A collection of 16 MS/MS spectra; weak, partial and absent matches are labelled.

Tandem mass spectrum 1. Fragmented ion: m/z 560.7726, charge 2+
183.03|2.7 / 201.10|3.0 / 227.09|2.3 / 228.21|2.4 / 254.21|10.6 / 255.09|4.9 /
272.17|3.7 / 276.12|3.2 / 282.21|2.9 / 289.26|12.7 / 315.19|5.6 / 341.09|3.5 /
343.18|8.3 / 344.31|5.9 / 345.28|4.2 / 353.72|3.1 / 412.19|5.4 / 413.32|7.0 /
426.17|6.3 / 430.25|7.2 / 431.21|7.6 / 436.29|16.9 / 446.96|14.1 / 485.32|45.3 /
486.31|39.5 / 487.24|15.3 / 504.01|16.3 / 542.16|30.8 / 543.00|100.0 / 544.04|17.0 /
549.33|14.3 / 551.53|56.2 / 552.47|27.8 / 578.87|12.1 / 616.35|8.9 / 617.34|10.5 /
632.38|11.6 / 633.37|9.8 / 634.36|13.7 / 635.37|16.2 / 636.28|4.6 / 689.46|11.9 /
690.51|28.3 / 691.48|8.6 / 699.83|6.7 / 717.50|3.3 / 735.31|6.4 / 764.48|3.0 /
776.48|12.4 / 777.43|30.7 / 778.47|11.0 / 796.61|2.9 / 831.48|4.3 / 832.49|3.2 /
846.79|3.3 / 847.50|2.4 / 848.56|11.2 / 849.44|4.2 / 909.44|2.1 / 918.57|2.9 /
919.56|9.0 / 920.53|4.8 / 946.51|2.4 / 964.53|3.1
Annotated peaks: 254.21 is b3-H2O; 289.26 is y3; 426.17 is b5-NH3; 436.29 is y4; 549.33 is y5; 551.53 is parent-H2O^2; 717.50 is y7-H2O; 735.31 is y7; 831.48 is y8-H2O; 964.53 is y9
Plausible peptides:
- VGS[+27.9949]NGELFGGR, 40%
- [+27.9949]-VGSNGELFGGR, 30%
Observed mass: 1119.531 Da

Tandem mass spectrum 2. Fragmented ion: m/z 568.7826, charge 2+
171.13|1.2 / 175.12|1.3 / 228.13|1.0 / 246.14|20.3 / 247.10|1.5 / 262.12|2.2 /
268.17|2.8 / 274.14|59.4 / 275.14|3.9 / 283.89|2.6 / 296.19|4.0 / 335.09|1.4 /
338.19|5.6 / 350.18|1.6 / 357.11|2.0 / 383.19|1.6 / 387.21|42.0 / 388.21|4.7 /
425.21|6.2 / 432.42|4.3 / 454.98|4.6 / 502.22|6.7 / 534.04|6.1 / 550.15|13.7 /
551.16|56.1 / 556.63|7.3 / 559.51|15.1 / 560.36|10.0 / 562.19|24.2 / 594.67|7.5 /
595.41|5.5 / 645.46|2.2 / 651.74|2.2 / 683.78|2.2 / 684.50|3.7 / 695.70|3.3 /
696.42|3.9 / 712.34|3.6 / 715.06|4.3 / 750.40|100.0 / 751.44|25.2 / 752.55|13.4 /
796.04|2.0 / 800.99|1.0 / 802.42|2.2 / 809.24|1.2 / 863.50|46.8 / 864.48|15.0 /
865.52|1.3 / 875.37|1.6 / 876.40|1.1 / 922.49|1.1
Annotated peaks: 175.12 is y1; 246.14 is a2; 262.12 is y2; 274.14 is b2; 387.21 is b3; 388.21 is b3 isotope; 425.21 is y3; 432.42 is y7^2; 559.51 is parent-H2O^2; 712.34 is b6; 750.40 is y6; 751.44 is y6 isotope; 863.50 is y7; 864.48 is y7 isotope
Plausible peptides:
- SE[+57.0215]LPDIYSR, 40%
Observed mass: 1135.551 Da

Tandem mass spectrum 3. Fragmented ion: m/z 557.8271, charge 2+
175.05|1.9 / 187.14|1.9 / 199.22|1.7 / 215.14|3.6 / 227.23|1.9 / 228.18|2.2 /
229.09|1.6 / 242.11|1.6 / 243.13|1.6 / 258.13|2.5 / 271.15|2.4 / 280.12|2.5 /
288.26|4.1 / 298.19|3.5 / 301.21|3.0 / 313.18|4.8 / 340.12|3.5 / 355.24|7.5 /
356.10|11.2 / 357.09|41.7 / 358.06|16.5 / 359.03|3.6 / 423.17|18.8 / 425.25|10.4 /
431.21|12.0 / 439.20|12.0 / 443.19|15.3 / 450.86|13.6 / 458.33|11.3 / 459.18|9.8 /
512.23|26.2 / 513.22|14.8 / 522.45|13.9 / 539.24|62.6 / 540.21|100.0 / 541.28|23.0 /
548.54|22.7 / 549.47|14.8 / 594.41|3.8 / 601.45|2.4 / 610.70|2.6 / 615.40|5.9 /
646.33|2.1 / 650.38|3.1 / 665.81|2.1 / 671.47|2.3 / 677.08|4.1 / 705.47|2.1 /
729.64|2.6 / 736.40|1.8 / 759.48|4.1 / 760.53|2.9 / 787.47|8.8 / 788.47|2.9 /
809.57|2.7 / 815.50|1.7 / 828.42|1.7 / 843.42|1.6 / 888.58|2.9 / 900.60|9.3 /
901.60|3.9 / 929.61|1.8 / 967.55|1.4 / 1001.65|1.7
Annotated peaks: 215.14 is b2; 271.15 is y2-NH3; 288.26 is y2; 425.25 is b4-H2O; 443.19 is b4; 450.86 is y7^2; 615.40 is b5; 787.47 is y6; 788.47 is y6 isotope; 809.57 is b7-H2O; 900.60 is y7; 901.60 is y7 isotope
Plausible peptides:
- LTIDD[+57.0215]IVLR, 65%
- LTID[+57.0215]DIVLR, 5%
Observed mass: 1113.640 Da

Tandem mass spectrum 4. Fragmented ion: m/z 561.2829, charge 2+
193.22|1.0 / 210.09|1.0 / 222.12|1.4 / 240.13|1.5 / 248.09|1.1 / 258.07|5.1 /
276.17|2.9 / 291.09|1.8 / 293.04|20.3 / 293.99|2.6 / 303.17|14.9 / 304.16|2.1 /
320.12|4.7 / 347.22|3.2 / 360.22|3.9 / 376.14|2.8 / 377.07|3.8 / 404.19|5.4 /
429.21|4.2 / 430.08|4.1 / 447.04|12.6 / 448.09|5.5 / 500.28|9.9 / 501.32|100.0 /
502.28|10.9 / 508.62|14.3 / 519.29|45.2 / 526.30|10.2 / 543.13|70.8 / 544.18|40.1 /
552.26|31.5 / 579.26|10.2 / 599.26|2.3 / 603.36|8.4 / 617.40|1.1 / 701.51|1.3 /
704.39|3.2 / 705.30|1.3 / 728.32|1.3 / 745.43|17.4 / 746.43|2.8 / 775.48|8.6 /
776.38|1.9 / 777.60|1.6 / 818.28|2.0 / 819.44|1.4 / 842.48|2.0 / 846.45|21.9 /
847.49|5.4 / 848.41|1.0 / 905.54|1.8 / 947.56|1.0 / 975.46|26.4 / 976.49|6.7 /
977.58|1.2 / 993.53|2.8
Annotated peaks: 276.17 is y2; 347.22 is y3; 360.22 is b2-NH3; 501.32 is y5-H2O; 519.29 is y5; 552.26 is parent-H2O^2; 603.36 is b4; 704.39 is b5; 705.30 is b5 isotope; 745.43 is y7; 746.43 is y7 isotope; 775.48 is b6; 776.38 is b6 isotope; 846.45 is b7; 847.49 is b7 isotope; 975.46 is b8; 976.49 is b8 isotope
Plausible peptides:
- [+57.0215]-YRPETAAEK, 55%
- YRPE[+57.0215]TAAEK, 10%
Observed mass: 1120.551 Da

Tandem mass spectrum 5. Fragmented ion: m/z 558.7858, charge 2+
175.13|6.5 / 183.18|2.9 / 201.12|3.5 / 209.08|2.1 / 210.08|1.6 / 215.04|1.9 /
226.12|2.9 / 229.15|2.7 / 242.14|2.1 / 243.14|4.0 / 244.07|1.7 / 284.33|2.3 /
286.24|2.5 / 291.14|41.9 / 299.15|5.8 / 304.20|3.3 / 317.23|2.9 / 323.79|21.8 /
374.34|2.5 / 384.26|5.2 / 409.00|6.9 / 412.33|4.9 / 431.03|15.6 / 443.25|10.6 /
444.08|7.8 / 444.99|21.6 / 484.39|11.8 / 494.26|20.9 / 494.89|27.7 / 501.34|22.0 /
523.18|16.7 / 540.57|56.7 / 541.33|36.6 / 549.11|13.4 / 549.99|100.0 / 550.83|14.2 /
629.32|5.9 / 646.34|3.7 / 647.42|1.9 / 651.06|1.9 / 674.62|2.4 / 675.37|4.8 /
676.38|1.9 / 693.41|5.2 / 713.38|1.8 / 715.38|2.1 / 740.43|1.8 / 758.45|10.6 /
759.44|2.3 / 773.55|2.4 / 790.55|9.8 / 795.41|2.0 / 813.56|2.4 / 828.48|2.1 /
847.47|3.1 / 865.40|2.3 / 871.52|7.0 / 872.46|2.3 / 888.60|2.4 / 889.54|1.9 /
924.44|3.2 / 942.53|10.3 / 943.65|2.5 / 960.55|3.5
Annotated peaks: 175.13 is y1; 201.12 is a2; 229.15 is b2; 286.24 is y2-H2O; 304.20 is y2; 323.79 is y4^2; 443.25 is y3-NH3 or a4; 444.99 is y6^2; 494.26 is y7^2; 549.99 is parent-H2O^2; 646.34 is y4; 647.42 is y4 isotope; 758.45 is y5-NH3; 759.44 is y5-NH3 isotope; 795.41 is b6-H2O; 813.56 is b6; 871.52 is y6-NH3; 872.46 is y6-NH3 isotope; 924.44 is b7-H2O; 942.53 is b7; 943.65 is b7 isotope
Plausible peptides:
- EVLEE[+57.0215]RER, 70%
Observed mass: 1115.557 Da

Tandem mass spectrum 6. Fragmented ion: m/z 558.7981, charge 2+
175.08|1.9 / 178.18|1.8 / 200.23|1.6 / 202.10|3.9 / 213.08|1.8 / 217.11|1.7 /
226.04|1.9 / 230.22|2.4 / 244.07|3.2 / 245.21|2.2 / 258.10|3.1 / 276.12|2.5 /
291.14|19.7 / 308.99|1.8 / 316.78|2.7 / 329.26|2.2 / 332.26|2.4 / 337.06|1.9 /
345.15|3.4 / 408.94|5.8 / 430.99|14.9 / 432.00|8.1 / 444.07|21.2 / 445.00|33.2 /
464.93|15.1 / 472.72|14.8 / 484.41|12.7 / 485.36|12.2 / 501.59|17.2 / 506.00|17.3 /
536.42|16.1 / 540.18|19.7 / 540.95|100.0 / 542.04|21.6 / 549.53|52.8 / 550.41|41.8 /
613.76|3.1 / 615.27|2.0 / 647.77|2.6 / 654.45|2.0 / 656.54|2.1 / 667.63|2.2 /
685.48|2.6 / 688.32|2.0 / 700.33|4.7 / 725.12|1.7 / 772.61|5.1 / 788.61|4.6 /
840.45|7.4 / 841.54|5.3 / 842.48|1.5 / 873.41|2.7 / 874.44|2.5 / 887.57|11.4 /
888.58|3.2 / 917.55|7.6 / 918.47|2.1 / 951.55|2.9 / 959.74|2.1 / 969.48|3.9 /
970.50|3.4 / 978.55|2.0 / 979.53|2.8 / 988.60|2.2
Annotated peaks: 202.10 is a2; 230.22 is b2; 276.12 is y2; 329.26 is y3-H2O; 345.15 is b3; 444.07 is y4 or y8^2; 549.53 is parent-H2O^2; 656.54 is b6-NH3; 667.63 is y6-H2O; 685.48 is y6; 772.61 is y7; 887.57 is y8; 888.58 is y8 isotope
Plausible peptides:
- [+57.0215]-TADSIKPAEK, 45%
- TAD[+57.0215]SIKPAEK, 10%
Observed mass: 1115.582 Da

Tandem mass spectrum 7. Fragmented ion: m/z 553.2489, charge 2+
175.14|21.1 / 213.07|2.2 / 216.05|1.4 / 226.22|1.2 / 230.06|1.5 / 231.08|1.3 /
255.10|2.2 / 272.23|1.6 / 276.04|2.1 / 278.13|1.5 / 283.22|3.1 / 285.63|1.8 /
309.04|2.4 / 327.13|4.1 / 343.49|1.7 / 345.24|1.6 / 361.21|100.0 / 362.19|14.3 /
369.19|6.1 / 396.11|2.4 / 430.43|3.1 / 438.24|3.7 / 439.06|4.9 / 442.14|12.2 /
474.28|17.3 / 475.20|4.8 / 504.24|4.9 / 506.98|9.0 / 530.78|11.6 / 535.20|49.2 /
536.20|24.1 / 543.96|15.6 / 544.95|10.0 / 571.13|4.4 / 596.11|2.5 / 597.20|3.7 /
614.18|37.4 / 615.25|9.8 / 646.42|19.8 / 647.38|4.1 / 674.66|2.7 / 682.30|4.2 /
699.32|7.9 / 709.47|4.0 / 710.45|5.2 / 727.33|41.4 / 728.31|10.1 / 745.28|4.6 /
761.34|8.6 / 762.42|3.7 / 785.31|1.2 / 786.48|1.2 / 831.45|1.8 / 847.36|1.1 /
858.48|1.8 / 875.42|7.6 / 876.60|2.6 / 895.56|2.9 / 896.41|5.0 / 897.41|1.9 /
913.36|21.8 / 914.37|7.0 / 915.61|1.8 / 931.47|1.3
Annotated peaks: 175.14 is y1; 213.07 is b2-H2O; 327.13 is b3-H2O; 361.21 is y2; 362.19 is y2 isotope; 438.24 is y6^2; 442.14 is b4-H2O; 474.28 is y3; 475.20 is y3 isotope; 614.18 is b5-H2O; 646.42 is y4; 647.38 is y4 isotope; 727.33 is b6-H2O; 745.28 is b6; 761.34 is y5; 762.42 is y5 isotope; 875.42 is y6; 876.60 is y6 isotope; 913.36 is b7-H2O
Plausible peptides:
- ETNDD[+57.0215]IWR, 75%
Observed mass: 1104.483 Da

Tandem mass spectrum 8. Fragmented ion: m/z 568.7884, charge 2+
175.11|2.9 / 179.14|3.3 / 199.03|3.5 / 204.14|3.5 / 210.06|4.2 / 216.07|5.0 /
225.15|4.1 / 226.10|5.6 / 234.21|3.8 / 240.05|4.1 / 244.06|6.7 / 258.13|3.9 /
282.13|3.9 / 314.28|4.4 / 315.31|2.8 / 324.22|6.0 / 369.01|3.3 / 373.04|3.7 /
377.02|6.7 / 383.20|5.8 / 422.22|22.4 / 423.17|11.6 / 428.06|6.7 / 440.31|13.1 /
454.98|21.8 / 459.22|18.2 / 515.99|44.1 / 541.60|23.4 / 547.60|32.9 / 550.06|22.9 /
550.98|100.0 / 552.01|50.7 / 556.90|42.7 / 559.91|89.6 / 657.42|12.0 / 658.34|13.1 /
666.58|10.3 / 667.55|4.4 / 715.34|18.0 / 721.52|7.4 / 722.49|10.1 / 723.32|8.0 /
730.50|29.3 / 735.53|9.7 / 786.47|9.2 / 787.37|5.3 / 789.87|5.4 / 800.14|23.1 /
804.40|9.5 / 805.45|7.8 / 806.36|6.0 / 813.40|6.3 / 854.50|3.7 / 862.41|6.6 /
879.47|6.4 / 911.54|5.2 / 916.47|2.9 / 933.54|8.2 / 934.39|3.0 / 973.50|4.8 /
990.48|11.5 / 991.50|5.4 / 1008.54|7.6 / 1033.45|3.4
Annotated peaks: -
Plausible peptides: unidentified
Observed mass: 1135.562 Da

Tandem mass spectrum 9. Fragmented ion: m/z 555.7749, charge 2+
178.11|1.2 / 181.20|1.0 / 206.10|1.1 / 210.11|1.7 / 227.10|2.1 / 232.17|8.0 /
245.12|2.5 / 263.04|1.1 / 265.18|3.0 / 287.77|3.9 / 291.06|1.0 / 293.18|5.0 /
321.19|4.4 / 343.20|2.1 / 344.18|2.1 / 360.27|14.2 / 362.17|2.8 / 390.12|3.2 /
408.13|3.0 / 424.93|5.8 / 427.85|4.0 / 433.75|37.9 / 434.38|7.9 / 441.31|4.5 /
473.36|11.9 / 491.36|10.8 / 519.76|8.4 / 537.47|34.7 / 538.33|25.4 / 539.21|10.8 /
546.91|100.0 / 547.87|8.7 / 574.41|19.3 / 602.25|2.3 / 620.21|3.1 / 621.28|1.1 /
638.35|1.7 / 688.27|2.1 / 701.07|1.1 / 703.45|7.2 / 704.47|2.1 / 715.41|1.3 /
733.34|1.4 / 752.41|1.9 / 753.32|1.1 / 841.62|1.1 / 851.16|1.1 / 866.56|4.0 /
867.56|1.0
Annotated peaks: 227.10 is b2-H2O; 245.12 is b2; 287.77 is y4^2; 360.27 is y2; 390.12 is b3-H2O; 408.13 is b3; 433.75 is y6^2; 473.36 is y3; 491.36 is y7^2; 546.91 is parent-H2O^2; 574.41 is y4; 620.21 is b5-H2O; 621.28 is b5-H2O isotope; 703.45 is y5; 704.47 is y5 isotope; 866.56 is y6; 867.56 is y6 isotope
Plausible peptides:
- EDYETLK[+57.0215]R, 60%
Observed mass: 1109.535 Da

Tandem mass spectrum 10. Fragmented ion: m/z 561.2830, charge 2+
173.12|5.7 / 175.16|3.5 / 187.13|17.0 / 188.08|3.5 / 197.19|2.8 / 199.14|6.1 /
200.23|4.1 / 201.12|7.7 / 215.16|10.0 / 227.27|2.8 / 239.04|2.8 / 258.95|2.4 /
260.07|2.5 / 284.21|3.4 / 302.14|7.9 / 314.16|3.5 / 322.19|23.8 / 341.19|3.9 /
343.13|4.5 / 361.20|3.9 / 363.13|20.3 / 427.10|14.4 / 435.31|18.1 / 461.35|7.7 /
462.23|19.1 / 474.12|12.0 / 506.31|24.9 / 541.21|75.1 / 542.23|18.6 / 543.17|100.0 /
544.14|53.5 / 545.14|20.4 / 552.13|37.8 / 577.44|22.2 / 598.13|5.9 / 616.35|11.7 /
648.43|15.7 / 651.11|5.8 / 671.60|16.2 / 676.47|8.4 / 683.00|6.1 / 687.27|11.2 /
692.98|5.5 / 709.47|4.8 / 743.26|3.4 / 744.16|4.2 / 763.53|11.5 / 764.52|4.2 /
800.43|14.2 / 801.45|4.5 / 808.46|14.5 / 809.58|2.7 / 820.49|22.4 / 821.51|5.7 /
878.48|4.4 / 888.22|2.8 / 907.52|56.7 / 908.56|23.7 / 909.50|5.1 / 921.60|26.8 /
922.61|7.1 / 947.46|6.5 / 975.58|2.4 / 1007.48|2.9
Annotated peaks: 175.16 is y1; 187.13 is a2; 197.19 is b2-H2O; 215.16 is b2; 284.21 is b3-H2O; 302.14 is b3; 322.19 is y2; 341.19 is b4-H2O; 435.31 is y3; 474.12 is b5; 506.31 is y4; 552.13 is parent-H2O^2; 577.44 is y5; 616.35 is b7; 648.43 is y6; 687.27 is b8; 763.53 is y7; 764.52 is y7 isotope; 800.43 is b9; 801.45 is b9 isotope; 820.49 is y8; 821.51 is y8 isotope; 907.52 is y9; 908.56 is y9 isotope; 947.46 is b10
Plausible peptides:
- N[+0.9840]VSGDAAALFR, 95%
Calculated mass: 1120.5513 Da; Error: +0.1 ppm; Share of listed intensity explained: 42%; Backbone bonds with an ion: 9 of 10; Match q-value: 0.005; Observed mass: 1120.551 Da; Stretches of unproven order: N1-V2

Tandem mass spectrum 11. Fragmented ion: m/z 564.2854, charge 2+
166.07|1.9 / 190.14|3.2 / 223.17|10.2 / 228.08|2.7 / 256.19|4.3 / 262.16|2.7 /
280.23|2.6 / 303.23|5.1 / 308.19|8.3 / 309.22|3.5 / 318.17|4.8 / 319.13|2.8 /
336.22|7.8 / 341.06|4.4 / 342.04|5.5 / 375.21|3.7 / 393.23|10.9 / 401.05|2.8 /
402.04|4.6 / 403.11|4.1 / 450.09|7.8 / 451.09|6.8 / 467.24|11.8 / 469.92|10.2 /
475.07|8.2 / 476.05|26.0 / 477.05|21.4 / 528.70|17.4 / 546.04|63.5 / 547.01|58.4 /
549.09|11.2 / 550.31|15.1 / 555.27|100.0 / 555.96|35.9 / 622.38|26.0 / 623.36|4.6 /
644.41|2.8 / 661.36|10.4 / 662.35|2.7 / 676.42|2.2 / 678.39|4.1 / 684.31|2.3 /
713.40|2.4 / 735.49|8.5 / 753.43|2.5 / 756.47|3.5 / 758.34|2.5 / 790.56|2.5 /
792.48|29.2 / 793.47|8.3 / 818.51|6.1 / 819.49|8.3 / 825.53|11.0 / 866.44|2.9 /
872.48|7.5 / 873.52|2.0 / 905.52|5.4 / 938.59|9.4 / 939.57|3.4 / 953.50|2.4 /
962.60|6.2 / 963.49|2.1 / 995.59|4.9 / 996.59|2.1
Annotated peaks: -
Plausible peptides: unknown
Observed mass: 1126.556 Da

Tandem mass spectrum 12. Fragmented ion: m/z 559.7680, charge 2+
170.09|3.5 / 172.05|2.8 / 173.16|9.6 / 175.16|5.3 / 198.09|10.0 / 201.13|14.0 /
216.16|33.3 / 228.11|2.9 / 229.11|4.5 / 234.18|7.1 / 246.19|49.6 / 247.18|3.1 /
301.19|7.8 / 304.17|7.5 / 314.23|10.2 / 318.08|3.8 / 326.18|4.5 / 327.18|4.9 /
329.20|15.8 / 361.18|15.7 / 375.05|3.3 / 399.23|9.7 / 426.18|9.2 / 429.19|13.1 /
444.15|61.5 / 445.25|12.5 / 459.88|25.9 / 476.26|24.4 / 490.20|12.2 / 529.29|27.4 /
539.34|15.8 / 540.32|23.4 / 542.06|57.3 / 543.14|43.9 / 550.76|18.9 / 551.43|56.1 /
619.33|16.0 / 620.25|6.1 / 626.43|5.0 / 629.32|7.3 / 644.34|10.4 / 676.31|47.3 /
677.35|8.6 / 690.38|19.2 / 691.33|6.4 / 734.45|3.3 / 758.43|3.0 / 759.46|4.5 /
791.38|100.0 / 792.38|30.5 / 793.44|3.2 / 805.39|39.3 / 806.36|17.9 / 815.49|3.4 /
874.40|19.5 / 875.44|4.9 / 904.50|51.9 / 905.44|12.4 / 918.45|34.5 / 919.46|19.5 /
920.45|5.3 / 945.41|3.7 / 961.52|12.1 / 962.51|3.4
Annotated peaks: 173.16 is a2; 175.16 is y1; 201.13 is b2; 301.19 is y4-H2O^2; 314.23 is b3; 361.18 is y2; 429.19 is b4; 459.88 is y7^2; 490.20 is y3; 550.76 is parent-H2O^2; 619.33 is y4; 620.25 is y4 isotope; 629.32 is b6; 690.38 is y5; 691.33 is y5 isotope; 758.43 is b7; 805.39 is y6; 806.36 is y6 isotope; 918.45 is y7; 919.46 is y7 isotope
Plausible peptides:
- SLLDAEEE[+57.0215]R, 40%
- SLLDAEE[+57.0215]ER, 35%
Observed mass: 1117.521 Da

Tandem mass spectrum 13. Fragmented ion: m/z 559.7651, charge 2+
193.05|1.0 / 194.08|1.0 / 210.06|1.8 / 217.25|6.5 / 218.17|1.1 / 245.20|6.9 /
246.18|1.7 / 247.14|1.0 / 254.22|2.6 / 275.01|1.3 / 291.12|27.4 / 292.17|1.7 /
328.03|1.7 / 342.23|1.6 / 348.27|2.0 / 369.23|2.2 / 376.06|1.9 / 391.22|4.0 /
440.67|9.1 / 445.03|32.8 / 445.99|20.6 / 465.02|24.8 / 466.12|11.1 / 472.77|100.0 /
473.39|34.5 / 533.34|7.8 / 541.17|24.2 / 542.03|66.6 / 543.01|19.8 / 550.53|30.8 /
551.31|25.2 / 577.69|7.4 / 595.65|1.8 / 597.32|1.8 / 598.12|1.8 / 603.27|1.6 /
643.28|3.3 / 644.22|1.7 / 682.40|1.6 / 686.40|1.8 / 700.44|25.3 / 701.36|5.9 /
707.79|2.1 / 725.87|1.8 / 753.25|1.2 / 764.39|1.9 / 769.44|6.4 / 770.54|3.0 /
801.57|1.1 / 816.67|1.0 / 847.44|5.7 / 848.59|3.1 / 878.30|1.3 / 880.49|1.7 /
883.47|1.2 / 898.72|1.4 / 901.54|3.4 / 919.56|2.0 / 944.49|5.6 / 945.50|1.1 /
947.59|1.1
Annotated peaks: 254.22 is b3-H2O; 391.22 is a4; 472.77 is y9^2; 533.34 is b6; 550.53 is parent-H2O^2; 643.28 is y6; 644.22 is y6 isotope; 700.44 is y7; 701.36 is y7 isotope; 847.44 is y8; 848.59 is y8 isotope; 901.54 is b9
Plausible peptides:
- SSPFGGSSH[+57.0215]AK, 70%
Observed mass: 1117.516 Da

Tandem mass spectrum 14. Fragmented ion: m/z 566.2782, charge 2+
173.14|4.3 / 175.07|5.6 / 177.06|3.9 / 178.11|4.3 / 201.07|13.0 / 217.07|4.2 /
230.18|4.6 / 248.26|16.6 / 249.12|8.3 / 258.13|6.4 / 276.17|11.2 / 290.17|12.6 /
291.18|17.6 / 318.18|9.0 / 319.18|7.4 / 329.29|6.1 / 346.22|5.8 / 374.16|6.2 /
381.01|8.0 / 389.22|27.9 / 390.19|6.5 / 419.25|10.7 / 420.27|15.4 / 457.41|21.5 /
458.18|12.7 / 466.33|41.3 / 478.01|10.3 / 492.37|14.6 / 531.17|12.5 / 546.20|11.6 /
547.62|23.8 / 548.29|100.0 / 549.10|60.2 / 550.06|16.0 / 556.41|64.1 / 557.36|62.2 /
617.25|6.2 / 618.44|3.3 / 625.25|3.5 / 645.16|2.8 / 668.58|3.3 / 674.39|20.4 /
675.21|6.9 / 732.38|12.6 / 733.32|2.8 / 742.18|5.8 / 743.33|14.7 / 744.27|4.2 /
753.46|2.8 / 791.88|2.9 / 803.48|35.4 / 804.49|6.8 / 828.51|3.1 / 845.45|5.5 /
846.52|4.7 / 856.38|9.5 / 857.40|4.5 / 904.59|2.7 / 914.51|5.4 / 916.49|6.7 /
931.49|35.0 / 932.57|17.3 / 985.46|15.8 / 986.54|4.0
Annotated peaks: 173.14 is a2; 201.07 is b2; 258.13 is y2-H2O; 276.17 is y2; 389.22 is y3; 390.19 is y3 isotope; 457.41 is y7-H2O^2; 466.33 is y7^2; 674.39 is y5; 675.21 is y5 isotope; 743.33 is b6; 744.27 is b6 isotope; 803.48 is y6; 804.49 is y6 isotope; 828.51 is a7; 856.38 is b7; 857.40 is b7 isotope; 914.51 is y7-NH3; 931.49 is y7; 932.57 is y7 isotope; 985.46 is b8; 986.54 is b8 isotope
Plausible peptides:
- AEQED[+57.0215]IIEK, 70%
Observed mass: 1130.542 Da

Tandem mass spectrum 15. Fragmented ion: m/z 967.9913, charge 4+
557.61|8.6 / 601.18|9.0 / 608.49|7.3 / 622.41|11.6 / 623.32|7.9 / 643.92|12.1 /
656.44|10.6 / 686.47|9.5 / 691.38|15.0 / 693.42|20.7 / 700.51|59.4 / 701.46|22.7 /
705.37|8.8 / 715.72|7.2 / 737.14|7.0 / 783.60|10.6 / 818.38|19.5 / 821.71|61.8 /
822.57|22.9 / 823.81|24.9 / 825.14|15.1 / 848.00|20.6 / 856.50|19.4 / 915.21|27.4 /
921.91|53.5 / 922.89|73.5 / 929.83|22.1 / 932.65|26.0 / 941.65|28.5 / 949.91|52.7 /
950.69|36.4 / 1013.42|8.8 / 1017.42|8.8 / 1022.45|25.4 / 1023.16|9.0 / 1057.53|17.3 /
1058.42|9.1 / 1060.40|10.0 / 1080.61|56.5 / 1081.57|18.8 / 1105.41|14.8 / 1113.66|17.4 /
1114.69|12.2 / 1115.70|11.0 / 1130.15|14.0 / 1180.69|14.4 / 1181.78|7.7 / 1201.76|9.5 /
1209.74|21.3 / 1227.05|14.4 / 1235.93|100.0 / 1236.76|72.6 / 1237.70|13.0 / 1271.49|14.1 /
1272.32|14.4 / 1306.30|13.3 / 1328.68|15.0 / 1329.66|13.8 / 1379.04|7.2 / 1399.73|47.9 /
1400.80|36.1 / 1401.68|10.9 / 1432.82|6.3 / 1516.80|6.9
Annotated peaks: 557.61 is b9^2; 601.18 is b10^2; 622.41 is b5; 686.47 is y6; 693.42 is b6; 700.51 is b12^2; 783.60 is y7; 848.00 is y25^3; 929.83 is b26^3; 1022.45 is y19^2; 1057.53 is b20^2 or y20^2; 1113.66 is b9; 1114.69 is b9 isotope; 1180.69 is y11; 1181.78 is y11 isotope; 1235.93 is y24^2; 1271.49 is y25^2; 1328.68 is b11; 1329.66 is b11 isotope; 1379.04 is y27^2; 1399.73 is b12; 1400.80 is b12 isotope
Plausible peptides:
- HEELLAQYESQAPDGSASISLPN[+0.9840]HIPSVNPSNKPIK, 50%
- HEELLAQYESQAPDGSASISLPNHIPSVN[+0.9840]PSNKPIK, 15%
Observed mass: 3867.936 Da

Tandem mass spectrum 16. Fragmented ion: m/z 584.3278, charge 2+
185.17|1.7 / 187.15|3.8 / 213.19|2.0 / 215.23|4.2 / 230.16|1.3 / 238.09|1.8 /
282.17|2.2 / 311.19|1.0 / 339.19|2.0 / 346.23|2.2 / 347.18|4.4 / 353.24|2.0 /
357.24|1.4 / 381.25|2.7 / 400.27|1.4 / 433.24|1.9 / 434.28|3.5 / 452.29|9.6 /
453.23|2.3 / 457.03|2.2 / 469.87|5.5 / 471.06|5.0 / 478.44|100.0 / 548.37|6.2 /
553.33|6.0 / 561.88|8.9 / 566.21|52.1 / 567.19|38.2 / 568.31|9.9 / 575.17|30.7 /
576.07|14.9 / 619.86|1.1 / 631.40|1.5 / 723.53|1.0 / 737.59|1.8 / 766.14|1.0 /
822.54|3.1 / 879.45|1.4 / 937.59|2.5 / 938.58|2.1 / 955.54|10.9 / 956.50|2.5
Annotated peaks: 213.19 is b2; 282.17 is a3; 346.23 is y3; 478.44 is y8^2; 575.17 is parent-H2O^2; 822.54 is b7; 937.59 is y8-H2O; 955.54 is y8; 956.50 is y8 isotope
Plausible peptides:
- VIPQVE[+57.0215]VGNR, 85%
Calculated mass: 1166.6408 Da; Error: +0.2 ppm; Share of listed intensity explained: 43%; Backbone bonds with an ion: 2 of 9; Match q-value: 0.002; Observed mass: 1166.641 Da; Stretches of unproven order: V1-I2, P3-V7, G8-R10

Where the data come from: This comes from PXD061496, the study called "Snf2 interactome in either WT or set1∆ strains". The sample comes from Saccharomyces cerevisiae. Cleavage enzyme: trypsin. The spectra were recorded on Orbitrap Fusion. Expect fragment mass errors of up to 0.5 m/z.